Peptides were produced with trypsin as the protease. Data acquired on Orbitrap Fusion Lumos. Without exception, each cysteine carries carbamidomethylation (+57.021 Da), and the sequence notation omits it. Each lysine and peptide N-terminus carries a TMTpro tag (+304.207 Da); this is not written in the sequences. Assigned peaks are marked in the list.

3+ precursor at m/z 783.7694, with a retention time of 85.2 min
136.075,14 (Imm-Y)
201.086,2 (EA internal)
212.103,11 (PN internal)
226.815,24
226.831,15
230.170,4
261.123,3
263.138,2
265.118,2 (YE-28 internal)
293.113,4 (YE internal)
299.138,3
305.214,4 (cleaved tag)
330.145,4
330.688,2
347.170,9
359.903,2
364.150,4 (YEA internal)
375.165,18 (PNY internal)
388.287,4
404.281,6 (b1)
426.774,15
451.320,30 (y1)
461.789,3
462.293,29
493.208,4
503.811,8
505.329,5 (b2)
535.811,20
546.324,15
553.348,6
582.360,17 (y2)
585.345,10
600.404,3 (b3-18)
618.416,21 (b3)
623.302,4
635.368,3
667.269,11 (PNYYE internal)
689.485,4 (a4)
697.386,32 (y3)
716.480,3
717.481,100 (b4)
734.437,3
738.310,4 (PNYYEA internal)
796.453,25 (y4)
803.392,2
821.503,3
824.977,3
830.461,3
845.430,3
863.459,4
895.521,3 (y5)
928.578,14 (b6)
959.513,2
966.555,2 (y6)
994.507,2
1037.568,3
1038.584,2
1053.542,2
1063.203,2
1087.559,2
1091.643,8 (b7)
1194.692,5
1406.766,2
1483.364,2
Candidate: VTLVPNYYEAVVN[Deamidated]MK
ID confidence: 0.99
Share of listed intensity explained: 60%
Bonds covered: 12 of 14
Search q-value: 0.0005
Source protein: peptidylprolyl isomerase (ppiD, Q6MRQ5)
Protein positions: 188-202
Measured neutral mass: 2348.286 Da